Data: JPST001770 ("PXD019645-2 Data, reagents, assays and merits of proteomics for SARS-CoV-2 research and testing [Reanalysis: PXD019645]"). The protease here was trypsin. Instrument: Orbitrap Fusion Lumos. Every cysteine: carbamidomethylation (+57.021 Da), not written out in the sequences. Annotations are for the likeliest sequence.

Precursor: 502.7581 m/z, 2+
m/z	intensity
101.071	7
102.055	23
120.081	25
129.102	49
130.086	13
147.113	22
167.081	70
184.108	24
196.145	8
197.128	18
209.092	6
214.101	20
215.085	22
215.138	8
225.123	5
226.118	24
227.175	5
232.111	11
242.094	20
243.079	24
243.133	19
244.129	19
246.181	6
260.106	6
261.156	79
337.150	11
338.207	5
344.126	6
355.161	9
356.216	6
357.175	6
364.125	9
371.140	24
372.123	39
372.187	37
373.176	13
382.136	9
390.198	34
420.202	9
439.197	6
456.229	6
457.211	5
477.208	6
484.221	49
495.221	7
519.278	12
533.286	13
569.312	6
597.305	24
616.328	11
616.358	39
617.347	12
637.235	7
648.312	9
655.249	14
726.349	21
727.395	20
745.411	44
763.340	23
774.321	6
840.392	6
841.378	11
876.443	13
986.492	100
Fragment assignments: 261.156 = y2, 129.102 = y1-H2O, 484.221 = b4-H2O, 745.411 = y6, 372.123 = b3-NH3, 372.187 = y3-H2O, 390.198 = y3, 597.305 = b5-H2O, 371.140 = b3-H2O, 243.079 = b2-NH3, 102.055 = E immonium, 147.113 = y1, 726.349 = b6-H2O, 727.395 = y6-H2O, 242.094 = b2-H2O, 244.129 = y2-NH3, 243.133 = internal EL, 876.443 = y7, 373.176 = y3-NH3, 130.086 = y1-NH3, 841.378 = b7-NH3, 232.111 = a2, 215.138 = internal EL-CO, 101.071 = a1, 260.106 = b2, 840.392 = b7-H2O, 356.216 = internal ELL, 225.123 = internal EL-H2O, 227.175 = internal LL, 338.207 = internal ELL-H2O
Candidate sequences:
1. QMELLENK (confidence 0.99)
Mods: none
Monoisotopic mass: 1003.5008 Da
Precursor mass error: +0.8 ppm
Neutral mass: 1003.502 Da
Order taken from the database: E3-L5
Probably mixed in: QLDDLNMR, 2+, precursor 502.75. Ions: 357.175 = b3, 420.202 = y3, 533.286 = y4, 648.312 = y5, 763.340 = y6